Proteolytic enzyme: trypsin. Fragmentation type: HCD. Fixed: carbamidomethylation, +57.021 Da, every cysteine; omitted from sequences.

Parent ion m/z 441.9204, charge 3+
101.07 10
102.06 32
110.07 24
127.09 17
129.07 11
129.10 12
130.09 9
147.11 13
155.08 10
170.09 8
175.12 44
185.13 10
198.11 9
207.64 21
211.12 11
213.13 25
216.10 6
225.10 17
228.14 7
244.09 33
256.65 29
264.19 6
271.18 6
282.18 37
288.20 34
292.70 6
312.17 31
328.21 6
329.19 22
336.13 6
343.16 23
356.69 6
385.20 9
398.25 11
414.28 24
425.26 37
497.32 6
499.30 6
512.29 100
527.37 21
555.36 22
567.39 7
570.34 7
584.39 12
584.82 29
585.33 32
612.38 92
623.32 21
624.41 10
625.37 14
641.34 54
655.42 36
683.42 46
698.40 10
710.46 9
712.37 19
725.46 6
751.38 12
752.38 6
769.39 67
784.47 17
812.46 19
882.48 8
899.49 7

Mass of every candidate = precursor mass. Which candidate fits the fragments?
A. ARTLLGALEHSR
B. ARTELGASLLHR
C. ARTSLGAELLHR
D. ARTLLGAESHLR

The answer is D, ARTLLGAESHLR. Match counts for b and y ions: 12 for A, 7 for B, 6 for C and 19 for D.

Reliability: 0.99
Ions assigned: internal-GA-28 101.07, immonium E 102.06, immonium H 110.07, internal-GA 129.07, y1 175.12, b2-17 211.12, y3^2 213.13, internal-SH 225.10, b2 228.14, y4^2 256.65, y2-17 271.18, y2 288.20, b3-17 312.17, b3 329.19, y6^2 356.69, y7^2 385.20, y3 425.26, y4 512.29, a5 527.37, b5 555.36, a6 584.39, b6 612.38, y5-18 623.32, y5 641.34, a7 655.42, b7 683.42, y6 712.37, y7-18 751.38, y7 769.39, a8 784.47, b8 812.46, y8 882.48, b9 899.49